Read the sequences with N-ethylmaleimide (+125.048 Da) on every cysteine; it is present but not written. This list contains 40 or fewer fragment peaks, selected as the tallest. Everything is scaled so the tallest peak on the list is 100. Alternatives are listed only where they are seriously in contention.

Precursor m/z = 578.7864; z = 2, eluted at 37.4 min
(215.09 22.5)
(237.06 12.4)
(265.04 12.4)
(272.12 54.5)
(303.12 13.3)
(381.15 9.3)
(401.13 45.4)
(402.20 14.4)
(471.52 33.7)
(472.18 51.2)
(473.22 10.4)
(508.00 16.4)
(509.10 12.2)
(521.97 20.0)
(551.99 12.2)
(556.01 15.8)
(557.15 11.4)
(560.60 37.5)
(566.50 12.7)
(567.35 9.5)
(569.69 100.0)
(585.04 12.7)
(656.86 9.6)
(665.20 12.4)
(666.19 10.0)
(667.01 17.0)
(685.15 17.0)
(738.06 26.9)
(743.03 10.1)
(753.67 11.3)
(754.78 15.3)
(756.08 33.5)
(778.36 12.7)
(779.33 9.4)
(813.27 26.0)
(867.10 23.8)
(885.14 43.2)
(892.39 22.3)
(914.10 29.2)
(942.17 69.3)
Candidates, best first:
1) LTECIAEPR: 99%
Calculated monoisotopic mass: 1155.5594 Da | Explained intensity: 57% | Bonds covered: 6 of 8 | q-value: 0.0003
Peak assignments:
y2 272.12
y3 401.13
y4 472.18
y5 585.04
y6 813.27
y7 942.17
y7^2 471.52
b2 215.09
b5 685.15
b6 756.08
b7 885.14
parent-H2O^2 569.69
y3 13C 402.20
y4 13C 473.22

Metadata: The sample was digested using trypsin. How were the spectra acquired? On Orbitrap Fusion Lumos, using CID. The fragment scans are low resolution (about ±0.5 m/z).